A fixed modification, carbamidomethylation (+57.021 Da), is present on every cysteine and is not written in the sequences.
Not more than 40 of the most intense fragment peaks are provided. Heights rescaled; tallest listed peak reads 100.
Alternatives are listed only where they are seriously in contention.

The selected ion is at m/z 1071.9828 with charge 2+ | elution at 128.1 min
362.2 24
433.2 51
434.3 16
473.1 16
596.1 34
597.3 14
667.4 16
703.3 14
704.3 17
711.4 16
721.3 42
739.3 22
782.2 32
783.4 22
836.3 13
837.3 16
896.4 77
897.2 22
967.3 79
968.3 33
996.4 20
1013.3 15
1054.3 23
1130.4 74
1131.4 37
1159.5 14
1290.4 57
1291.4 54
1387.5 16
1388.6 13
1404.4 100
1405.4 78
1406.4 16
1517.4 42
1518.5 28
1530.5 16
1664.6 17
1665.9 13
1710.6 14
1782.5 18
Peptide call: TFTEFLNCYANDAYAGGTK
Match confidence: 99%
Close rivals: none
Modified residues: only the fixed ones
Chemical formula: C95H135N23O32S
Theoretical neutral mass: 2141.9364 Da
Cleavages seen: 12 of 18
Observed mass: 2141.951 Da
Explained peaks:
362.2 → y4
433.2 → y5
434.3 → y5 M+1
596.1 → y6
597.3 → y6 M+1
667.4 → y7
711.4 → a6
721.3 → b6-H2O
739.3 → b6
782.2 → y8
836.3 → b7-NH3
896.4 → y9
897.2 → y9 M+1
967.3 → y10
968.3 → y10 M+1
996.4 → b8-NH3
1013.3 → b8
1130.4 → y11
1131.4 → y11 M+1
1159.5 → b9-NH3
1290.4 → y12
1291.4 → y12 M+1
1387.5 → y13-NH3
1388.6 → y13-NH3 M+1
1404.4 → y13
1405.4 → y13 M+1
1517.4 → y14
1518.5 → y14 M+1
1530.5 → b13-NH3
1664.6 → y15
1710.6 → b14

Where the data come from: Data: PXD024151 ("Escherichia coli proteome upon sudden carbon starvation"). The sample is from Escherichia coli. Sample conditions: material: cells. Protease: trypsin. These are CID spectra acquired on LTQ Orbitrap Elite. The fragment scans are low resolution (about ±0.5 m/z).